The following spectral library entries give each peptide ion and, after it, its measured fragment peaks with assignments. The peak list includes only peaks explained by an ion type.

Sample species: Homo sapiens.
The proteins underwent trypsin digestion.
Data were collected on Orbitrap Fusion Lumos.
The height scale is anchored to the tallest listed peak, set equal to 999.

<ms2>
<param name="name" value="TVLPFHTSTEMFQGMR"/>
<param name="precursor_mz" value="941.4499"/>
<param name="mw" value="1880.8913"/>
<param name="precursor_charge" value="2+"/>
<mass>173.1279 175.1186 183.1495 201.1230 211.1429 239.1135 314.2085 382.1881 638.3119 653.7884 662.7930 769.3495 775.8471 776.3527 784.8553 841.3930 841.8943 898.3918 999.4443 1086.4767 1187.5217 1306.5626 1324.5793 1471.6581 1568.7083</mass>
<h>681 151 73 597 92 140 81 219 120 317 443 96 169 273 334 131 223 97 208 792 999 116 456 231 541</h>
<ion>"a2" "y1" "internal LP-CO" "b2" "internal LP" "internal HT" "b3" "internal PFH" "y5" "y11-H2O++" "y11++" "y6" "y13-H2O++" "y13-NH3++" "y13++" "y14++" "y14++ isotope" "y7" "y8" "y9" "y10" "y11-H2O" "y11" "y12" "y13"</ion>
</ms2>
Estimated confidence: high

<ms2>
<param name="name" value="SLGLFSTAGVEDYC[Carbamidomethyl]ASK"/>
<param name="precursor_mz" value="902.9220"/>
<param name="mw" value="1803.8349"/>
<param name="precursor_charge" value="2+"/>
<mass>147.1119 173.1281 201.1233 234.1455 258.1439 343.2327 371.2302 465.2147 628.2772 872.3420 915.5104 971.4147 1028.4314 1099.4674 1200.5129 1287.5471 1434.6229</mass>
<h>97 467 321 142 999 300 188 341 450 308 169 225 940 752 354 739 592</h>
<ion>"y1" "a2" "b2" "y2" "b3" "a4" "b4" "y4" "y5" "y7" "b10-H2O" "y8" "y9" "y10" "y11" "y12" "y13"</ion>
</ms2>
Estimated confidence: high